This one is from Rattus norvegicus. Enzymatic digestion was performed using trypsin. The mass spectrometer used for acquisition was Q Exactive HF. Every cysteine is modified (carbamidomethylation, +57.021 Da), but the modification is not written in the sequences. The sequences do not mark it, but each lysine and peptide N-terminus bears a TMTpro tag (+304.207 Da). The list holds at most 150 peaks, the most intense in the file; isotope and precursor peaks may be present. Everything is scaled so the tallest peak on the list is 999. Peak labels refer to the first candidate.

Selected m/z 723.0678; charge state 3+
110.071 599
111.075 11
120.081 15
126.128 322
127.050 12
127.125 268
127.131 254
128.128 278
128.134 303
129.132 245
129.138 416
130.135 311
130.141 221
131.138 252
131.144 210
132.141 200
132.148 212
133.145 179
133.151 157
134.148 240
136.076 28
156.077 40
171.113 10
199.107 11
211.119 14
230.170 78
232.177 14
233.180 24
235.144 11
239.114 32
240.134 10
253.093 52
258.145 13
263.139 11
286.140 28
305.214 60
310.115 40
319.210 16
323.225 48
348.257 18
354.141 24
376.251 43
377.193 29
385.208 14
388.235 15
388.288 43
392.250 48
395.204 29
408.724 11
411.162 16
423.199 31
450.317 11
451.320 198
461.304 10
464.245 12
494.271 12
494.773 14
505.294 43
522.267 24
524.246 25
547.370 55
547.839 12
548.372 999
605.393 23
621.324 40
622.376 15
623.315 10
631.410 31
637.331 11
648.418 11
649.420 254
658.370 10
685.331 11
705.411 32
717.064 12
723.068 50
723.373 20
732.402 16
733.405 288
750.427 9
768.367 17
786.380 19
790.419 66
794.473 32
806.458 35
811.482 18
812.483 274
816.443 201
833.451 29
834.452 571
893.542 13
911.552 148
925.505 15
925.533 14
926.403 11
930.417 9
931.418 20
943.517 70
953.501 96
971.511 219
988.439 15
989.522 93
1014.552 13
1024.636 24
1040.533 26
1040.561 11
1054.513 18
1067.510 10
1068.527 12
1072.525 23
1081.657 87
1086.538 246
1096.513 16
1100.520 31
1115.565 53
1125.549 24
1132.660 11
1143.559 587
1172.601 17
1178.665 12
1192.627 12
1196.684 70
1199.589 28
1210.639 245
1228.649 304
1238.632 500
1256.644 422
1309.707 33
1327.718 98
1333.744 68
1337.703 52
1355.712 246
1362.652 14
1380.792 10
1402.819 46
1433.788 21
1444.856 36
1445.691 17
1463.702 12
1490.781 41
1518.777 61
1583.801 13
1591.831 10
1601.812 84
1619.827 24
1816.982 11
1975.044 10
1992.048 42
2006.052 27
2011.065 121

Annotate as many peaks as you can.
y1 +K	451.32
y2 +P	548.37
y3 +T	649.42
y4 +Y	812.48
y5 +V	911.55
y6 +I	1024.64
y7 +G	1081.66
y8 +N(+0.98)	1196.68
y9 +H	1333.74
b1 +A	376.25
b2 +E	505.29
b4 +DI	733.41
b5 +T	834.45
b6 +H	971.51
b7 +N(+0.98)	1086.54
b8 +G	1143.56
b9 +I	1256.64
b10 +V	1355.71
b11 +Y	1518.78
b12 +T	1619.83
y3-H2O	631.41
y4-H2O	794.47
y5-H2O	893.54
y8-H2O	1178.67
y9-H2O++	658.37
b5-H2O	816.44
b6-H2O	953.50
b7-H2O	1068.53
b8-H2O	1125.55
b9-H2O	1238.63
b10-H2O	1337.70
b12-H2O	1601.81
a1	348.26
a4	705.41
a5	806.46
a6	943.52
a8	1115.57
a9	1228.65
a10	1327.72
a11	1490.78
a12	1591.83
parent-H2O+++	717.06
parent+++	723.07
internal GI	171.11
internal TP	199.11
internal TH-CO	211.12
internal VY-CO	235.14
internal TH	239.11
internal HN(+0.98)	253.09
internal VY	263.14
internal N(+0.98)GI	286.14
internal HN(+0.98)G	310.12
internal THN(+0.98)	354.14
internal N(+0.98)GIV	385.21
internal THN(+0.98)G	411.16
internal HN(+0.98)GI	423.20
imm(H)	110.07
imm(Y)	136.08
intact tag	305.21
reporter	126.13
reporter	127.13
reporter	127.13
reporter	128.13
reporter	128.13
reporter	129.13
reporter	129.14
reporter	130.14
reporter	130.14
reporter	131.14
reporter	131.14
reporter	132.14
reporter	132.15
reporter	133.15
reporter	133.15
reporter	134.15
imm(H) isotope	111.08

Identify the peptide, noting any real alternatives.
- AEDITHN(+0.98)GIVYTPK, 0.99

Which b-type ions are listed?
b1, b2, b4, b5, b6, b7, b8, b9, b10, b11 and b12.

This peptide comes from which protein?
Alpha-1-macroglobulin (A1m, Q63041), residues 645 to 658; it is shared, with other genes numbering 1.

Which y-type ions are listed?
y1, y2, y3, y4, y5, y6, y7, y8 and y9.